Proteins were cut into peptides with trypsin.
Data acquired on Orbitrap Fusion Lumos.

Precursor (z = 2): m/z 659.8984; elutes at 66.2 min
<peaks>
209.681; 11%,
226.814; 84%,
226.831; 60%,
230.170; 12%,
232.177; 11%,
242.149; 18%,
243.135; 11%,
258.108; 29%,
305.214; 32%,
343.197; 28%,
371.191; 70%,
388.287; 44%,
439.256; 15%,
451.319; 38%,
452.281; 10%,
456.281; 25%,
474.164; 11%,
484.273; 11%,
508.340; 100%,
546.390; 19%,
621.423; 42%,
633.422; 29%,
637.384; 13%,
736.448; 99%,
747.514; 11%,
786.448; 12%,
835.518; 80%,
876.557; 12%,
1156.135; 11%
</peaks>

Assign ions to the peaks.
451.319 is y1 | 508.340 is y2 | 621.423 is y3 | 736.448 is y4 | 835.518 is y5 | 242.149 is b3 | 371.191 is b4 | 484.273 is b5 | 343.197 is a4 | 456.281 is a5 | 243.135 is internal EI | 258.108 is internal GAE | 305.214 is tag ion

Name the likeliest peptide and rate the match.
LGAEIVDLGK[TMTpro] [99%]